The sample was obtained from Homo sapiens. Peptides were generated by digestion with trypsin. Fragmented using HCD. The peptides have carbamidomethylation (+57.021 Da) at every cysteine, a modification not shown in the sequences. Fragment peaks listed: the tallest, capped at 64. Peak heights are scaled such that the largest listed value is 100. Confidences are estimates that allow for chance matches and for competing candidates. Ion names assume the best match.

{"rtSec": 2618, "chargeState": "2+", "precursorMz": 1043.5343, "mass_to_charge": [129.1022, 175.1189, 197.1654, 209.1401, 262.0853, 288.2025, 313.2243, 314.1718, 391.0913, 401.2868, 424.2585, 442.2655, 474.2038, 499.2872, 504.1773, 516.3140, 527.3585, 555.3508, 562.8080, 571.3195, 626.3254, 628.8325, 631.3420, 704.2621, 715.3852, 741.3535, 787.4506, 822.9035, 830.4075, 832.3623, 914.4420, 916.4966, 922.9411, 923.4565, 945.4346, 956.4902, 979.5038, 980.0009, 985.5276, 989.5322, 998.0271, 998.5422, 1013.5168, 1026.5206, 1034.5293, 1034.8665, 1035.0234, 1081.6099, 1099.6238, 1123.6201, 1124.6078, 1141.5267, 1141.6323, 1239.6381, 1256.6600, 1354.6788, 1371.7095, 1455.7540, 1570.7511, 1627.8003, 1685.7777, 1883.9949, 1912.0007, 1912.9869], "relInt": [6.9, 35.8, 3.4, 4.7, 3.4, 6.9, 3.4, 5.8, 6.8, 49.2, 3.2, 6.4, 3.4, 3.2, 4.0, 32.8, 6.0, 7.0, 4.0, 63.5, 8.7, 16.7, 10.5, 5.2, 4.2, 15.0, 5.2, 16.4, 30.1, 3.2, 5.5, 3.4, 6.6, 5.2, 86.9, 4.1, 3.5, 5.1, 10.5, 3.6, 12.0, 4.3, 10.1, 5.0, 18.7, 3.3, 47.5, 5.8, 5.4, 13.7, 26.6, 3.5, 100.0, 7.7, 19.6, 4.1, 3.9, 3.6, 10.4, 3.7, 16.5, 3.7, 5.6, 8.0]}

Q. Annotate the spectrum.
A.
175.1189	y1
288.2025	y2
313.2243	b3
314.1718	internal IAE
391.0913	internal CDD
401.2868	y3
424.2585	b4-H2O
442.2655	b4
474.2038	internal AELC
499.2872	y4-NH3
504.1773	internal LCDD
516.3140	y4
527.3585	a5
555.3508	b5
562.8080	y9-NH3++
571.3195	y9++
626.3254	internal PKERD
628.8325	y10++
631.3420	y5
715.3852	b6
741.3535	internal PKERDD
822.9035	y13++
830.4075	b7
922.9411	y15++
945.4346	b8
1034.5293	precursor-H2O++
1035.0234	precursor-NH3++
1123.6201	y9-H2O
1124.6078	y9-NH3
1141.6323	y9
1239.6381	y10-NH3
1256.6600	y10
1570.7511	b13
1685.7777	b14

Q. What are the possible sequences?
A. KIAELCDDPKERDDILR
Est. probability: 0.99

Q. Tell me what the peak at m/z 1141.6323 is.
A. The ion at m/z 1141.6323 is y9, corresponding to the last 9 residues (PKERDDILR), charge 1+.

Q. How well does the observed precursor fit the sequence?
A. Since the calculated m/z is 1043.5335, the error works out to +0.8 ppm.

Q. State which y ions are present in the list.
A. y1, y2, y3, y4, y5, y9, y10, y13 and y15.